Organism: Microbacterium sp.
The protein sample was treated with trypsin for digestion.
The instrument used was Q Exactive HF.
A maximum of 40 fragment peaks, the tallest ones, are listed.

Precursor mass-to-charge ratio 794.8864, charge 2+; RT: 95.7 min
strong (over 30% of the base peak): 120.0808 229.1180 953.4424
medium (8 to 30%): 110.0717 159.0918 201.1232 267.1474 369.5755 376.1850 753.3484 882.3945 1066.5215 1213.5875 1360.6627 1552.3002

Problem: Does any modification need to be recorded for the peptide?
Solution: No modifications to list.

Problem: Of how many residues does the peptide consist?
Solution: 13 residues in total.

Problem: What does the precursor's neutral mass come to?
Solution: (m/z − 1.00728) × 2 = 1587.758 Da.

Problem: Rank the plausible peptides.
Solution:
#1 EVFFLAEEYSAQR (99%)

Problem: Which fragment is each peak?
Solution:
ion	m/z
y8	953.4424
imm(F)	120.0808
b2	229.1180
y7	882.3945
b3	376.1850
y9	1066.5215
a2	201.1232
y10	1213.5875
y6	753.3484
y11	1360.6627

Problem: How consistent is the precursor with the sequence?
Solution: With a calculated m/z of 794.8857, the error comes to +0.8 ppm.

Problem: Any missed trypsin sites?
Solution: No missed sites.